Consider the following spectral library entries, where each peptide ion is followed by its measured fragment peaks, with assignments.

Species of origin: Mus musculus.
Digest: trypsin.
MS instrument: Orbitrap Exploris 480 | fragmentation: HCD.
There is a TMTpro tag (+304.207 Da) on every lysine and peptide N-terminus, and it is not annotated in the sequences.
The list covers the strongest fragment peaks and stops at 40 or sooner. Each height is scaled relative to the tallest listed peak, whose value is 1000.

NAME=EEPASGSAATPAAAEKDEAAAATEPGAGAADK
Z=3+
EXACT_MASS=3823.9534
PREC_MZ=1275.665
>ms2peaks
138.056|117
230.172|287
305.217|168 (tag ion)
434.259|281 (b1)
451.323|644 (y1)
535.308|155 (a2)
563.303|695 (b2)
566.350|197 (y2)
637.389|213 (y3)
680.329|487
731.395|196 (b4)
765.448|234 (y5)
818.425|106 (b5)
893.508|112 (y7)
990.560|1000 (y8)
1033.519|146 (b8)
1046.524|104
1097.078|192
1104.555|161 (b9)
1105.559|173 (b9+i)
1111.607|119
1119.603|98 (y9)
1161.599|107
1197.118|95
1205.602|310 (b10)
1220.654|112 (y10)
1221.657|118 (y10+i)
1232.635|167
1279.696|118
1280.703|163
1292.693|128
1304.178|142
1311.705|96
1362.730|120 (y12)
1477.817|140
1504.812|139 (y14)
1505.813|171 (y14+i)
1632.854|95
1645.911|94
1673.903|140
END
How sure: very strong, 99%